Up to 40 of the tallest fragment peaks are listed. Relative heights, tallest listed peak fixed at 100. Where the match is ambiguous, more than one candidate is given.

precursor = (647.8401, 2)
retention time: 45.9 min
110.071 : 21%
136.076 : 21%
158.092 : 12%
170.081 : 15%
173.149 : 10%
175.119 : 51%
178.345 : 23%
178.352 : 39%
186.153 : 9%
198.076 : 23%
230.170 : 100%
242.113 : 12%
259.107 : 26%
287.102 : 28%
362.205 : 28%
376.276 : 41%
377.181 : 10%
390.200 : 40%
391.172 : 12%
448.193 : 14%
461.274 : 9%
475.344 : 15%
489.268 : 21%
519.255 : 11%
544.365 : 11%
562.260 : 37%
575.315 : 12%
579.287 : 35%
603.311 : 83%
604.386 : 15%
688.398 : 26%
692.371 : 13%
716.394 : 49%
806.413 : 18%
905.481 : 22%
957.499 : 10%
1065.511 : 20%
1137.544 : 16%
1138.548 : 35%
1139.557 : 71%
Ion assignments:
| m/z | ion |
|---|---|
| 175.119 | y1 |
| 579.287 | y5 |
| 692.371 | y6 |
| 806.413 | y7 |
| 905.481 | y8 |
| 390.200 | b1 |
| 489.268 | b2 |
| 603.311 | b3 |
| 716.394 | b4 |
| 957.499 | b7 |
| 158.092 | y1-NH3 |
| 562.260 | y5-NH3 |
| 362.205 | a1 |
| 461.274 | a2 |
| 575.315 | a3 |
| 688.398 | a4 |
| 242.113 | int(PGS) |
| 136.076 | Y immonium |
| 230.170 | tag ion |
Possible sequences:
1. (+229.16)-C(+57.02)VNLPGSYR (prob. 99%)
PTMs: a TMT 6/10/11-plex tag on the N-terminus and carbamidomethylation on C1; Elemental formula: C53[13C]4H92N15[15N]O16S; Mass error: -3.5 ppm; Order not fixed by the main ion series: P5-S7

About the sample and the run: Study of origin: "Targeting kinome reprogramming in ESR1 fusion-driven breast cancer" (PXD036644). The study covers Homo sapiens and Mus musculus. The sample: material: patient-derived xenograft tumor; clinical group: ER-positive breast cancer; fraction: 04. enzyme=trypsin. Measured on LTQ Orbitrap (HCD).